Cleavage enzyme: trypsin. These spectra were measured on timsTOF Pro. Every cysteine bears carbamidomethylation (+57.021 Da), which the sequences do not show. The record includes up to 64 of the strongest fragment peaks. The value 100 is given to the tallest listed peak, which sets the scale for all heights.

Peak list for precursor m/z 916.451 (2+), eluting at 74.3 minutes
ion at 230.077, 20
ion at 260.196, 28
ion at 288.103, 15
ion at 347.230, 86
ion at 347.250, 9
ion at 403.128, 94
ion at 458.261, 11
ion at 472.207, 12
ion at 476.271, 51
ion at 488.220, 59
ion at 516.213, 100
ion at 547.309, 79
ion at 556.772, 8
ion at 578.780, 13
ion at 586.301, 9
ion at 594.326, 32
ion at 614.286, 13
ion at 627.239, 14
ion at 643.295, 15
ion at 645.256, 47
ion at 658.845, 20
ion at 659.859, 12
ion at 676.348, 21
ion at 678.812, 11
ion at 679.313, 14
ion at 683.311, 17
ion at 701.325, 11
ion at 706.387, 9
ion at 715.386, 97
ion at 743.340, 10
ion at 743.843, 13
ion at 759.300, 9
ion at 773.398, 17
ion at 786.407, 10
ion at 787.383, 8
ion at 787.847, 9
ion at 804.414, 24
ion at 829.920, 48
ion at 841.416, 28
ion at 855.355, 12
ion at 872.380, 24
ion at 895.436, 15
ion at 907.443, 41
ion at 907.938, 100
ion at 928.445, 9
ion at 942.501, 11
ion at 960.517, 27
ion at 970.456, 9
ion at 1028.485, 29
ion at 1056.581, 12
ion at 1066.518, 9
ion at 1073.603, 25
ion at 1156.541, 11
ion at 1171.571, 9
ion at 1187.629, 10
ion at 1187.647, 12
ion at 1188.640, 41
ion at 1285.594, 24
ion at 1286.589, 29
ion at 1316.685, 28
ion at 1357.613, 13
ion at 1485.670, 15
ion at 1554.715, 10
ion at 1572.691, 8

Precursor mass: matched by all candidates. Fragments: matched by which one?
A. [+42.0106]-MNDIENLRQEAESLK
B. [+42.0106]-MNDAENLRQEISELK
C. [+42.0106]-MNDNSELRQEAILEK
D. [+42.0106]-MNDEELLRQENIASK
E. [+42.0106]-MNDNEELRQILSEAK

Option A.

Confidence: 0.99
Assigned peaks: 230.077 = internal-ND | 260.196 = y2+ | 288.103 = b2+ | 347.230 = y3+ | 403.128 = b3+ | 458.261 = y4-H2O+ | 472.207 = internal-NDIE | 476.271 = y4+ | 488.220 = a4+ | 516.213 = b4+ | 547.309 = y5+ | 578.780 = b9++ | 594.326 = y10++ | 627.239 = b5-H2O+ | 643.295 = b10++ | 645.256 = b5+ | 658.845 = y11++ | 676.348 = y6+ | 678.812 = b11++ | 679.313 = b11++ iso1 | 706.387 = y12-H2O++ | 715.386 = y12++ | 743.340 = b12++ | 743.843 = b12++ iso1 | 759.300 = b6+ | 786.407 = y7-H2O+ | 787.383 = y7-NH3+ | 804.414 = y7+ | 829.920 = y14++ | 855.355 = b7-NH3+ | 872.380 = b7+ | 907.443 = precursor-H2O++ | 907.938 = precursor-NH3++ | 942.501 = y8-H2O+ | 960.517 = y8+ | 1028.485 = b8+ | 1056.581 = y9-NH3+ | 1073.603 = y9+ | 1156.541 = b9+ | 1187.647 = y10+ | 1285.594 = b10+ | 1286.589 = b10+ iso1 | 1316.685 = y11+ | 1485.670 = b12+ | 1554.715 = b13-H2O+ | 1572.691 = b13+